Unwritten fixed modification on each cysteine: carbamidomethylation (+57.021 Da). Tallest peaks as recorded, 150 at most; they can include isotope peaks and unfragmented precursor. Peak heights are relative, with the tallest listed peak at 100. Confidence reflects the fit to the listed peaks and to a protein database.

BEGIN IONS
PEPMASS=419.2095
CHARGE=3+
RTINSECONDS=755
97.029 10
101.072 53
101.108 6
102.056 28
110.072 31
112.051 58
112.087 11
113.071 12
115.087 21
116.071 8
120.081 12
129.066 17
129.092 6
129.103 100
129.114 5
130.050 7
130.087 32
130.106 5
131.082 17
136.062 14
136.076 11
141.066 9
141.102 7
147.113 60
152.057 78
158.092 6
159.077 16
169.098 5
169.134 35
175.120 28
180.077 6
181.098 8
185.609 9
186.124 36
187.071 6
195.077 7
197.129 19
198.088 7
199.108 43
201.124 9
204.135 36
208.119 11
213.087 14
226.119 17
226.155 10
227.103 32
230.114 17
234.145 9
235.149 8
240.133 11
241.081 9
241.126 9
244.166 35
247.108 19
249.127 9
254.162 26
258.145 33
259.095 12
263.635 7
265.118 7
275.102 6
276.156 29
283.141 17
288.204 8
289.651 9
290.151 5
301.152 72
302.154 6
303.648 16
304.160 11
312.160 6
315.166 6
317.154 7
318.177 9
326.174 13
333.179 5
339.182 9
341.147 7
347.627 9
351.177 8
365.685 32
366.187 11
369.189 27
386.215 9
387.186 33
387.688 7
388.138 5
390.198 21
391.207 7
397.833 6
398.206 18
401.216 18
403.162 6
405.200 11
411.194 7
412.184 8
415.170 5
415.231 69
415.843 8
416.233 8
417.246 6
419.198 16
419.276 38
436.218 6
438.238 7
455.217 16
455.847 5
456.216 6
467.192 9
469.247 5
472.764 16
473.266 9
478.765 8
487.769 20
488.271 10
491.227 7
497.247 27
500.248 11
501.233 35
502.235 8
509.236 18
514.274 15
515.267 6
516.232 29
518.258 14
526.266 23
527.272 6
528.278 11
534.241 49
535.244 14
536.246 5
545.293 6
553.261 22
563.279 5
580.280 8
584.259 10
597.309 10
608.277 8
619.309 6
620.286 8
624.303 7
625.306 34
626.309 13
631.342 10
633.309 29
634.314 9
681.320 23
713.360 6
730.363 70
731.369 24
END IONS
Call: GKDPQPVEEEK - 0.99
Mods: none | Calculated mass: 1254.6092 Da | Bonds covered: 9 of 10 | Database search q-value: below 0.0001 | Residues the ladder does not order: G1-K2
Peak assignments:
129.10: y1-H2O
301.15: b3
730.36: y6
147.11: y1
101.07: immonium Q
534.24: y4
186.12: b2
258.15: y2-H2O
387.19: y3-H2O
130.09: y1-NH3
365.69: y6²⁺
276.16: y2
516.23: y4-H2O
633.31: y5
102.06: immonium E
731.37: y6+i
526.27: b5
398.21: b4
509.24: b5-NH3
283.14: b3-H2O
303.65: b6-NH3²⁺
455.22: internal PVEE
535.24: y4+i
326.17: internal PVE
366.19: y6²⁺+i
405.20: y3
584.26: internal PVEEE
634.31: y5+i
263.64: b5²⁺
341.15: internal DPQ
527.27: b5+i
302.15: b3+i
101.11: immonium K
312.16: b6²⁺
456.22: internal PVEE+i
169.10: b2-NH3
536.25: y4+2i
388.14: internal EEE
Probably mixed in: RPDQQLQGEGK, charge 3, m/z 419.22; its peaks: y2 204.14, b2 254.16, y3 333.18, b3 369.19, y4 390.20, b4 497.25, y5 518.26, b5 625.31, y6 631.34

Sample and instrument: The sample originates from Homo sapiens. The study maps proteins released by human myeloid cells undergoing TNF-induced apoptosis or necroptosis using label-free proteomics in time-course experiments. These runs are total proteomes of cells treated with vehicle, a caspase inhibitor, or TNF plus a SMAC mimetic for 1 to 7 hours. Recorded for this sample: treatment: vehicle (DMSO); time: 7 h; method: label-free. The peptides result from digestion with trypsin. The method of fragmentation was HCD.